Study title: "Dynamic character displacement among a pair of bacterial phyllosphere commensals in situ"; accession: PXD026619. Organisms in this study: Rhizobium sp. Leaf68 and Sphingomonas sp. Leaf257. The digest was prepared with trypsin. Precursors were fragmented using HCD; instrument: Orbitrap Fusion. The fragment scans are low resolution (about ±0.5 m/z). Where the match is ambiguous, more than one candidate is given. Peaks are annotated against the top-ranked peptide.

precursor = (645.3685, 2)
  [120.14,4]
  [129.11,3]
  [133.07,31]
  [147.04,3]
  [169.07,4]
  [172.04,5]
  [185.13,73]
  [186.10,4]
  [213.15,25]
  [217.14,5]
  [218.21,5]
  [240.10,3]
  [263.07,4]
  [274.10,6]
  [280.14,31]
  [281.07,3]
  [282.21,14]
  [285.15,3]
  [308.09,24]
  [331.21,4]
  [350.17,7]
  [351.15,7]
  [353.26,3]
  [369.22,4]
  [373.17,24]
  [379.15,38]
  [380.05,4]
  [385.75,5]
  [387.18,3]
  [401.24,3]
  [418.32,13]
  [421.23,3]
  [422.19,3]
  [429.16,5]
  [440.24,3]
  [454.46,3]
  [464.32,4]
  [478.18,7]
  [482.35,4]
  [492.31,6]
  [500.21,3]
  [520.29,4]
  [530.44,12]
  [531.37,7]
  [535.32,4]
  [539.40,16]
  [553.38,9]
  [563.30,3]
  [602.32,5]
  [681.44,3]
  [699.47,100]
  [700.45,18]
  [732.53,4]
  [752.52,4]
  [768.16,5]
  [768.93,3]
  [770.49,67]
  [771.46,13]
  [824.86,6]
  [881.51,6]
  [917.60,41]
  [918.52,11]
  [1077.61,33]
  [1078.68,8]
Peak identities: [(147.04, "y(1) +K"), (218.21, "y(2) +A"), (331.21, "y(3) +L"), (418.32, "y(4) +S"), (531.37, "y(5) +L"), (602.32, "y(6) +A"), (699.47, "y(7) +P"), (770.49, "y(8) +A"), (385.75, "y(8)^2"), (917.60, "y(9) +F"), (1077.61, "y(10) +C[Carbamidomethyl]"), (539.40, "y(10)^2"), (213.15, "b(2) +VI"), (373.17, "b(3) +C[Carbamidomethyl]"), (520.29, "b(4) +F"), (129.11, "y(1)-H2O"), (401.24, "y(4)-NH3"), (681.44, "y(7)-H2O"), (752.52, "y(8)-H2O"), (530.44, "y(10)-H2O^2"), (185.13, "a(2)"), (492.31, "a(4)"), (563.30, "a(5)"), (120.14, "immonium F"), (700.45, "y(7) M+1"), (771.46, "y(8) M+1"), (918.52, "y(9) M+1"), (1078.68, "y(10) M+1")]
Top candidate: VIC[Carbamidomethyl]FAPALSLAK
Confidence in the match: almost certain, 99%
PTMs: carbamidomethylation on C3
Monoisotopic mass: 1288.7213 Da
Precursor mass error: +0.9 ppm
Backbone bonds with an ion: 10 of 11
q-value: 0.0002
Precursor neutral mass: 1288.722 Da
Stretches of unproven order: V1-I2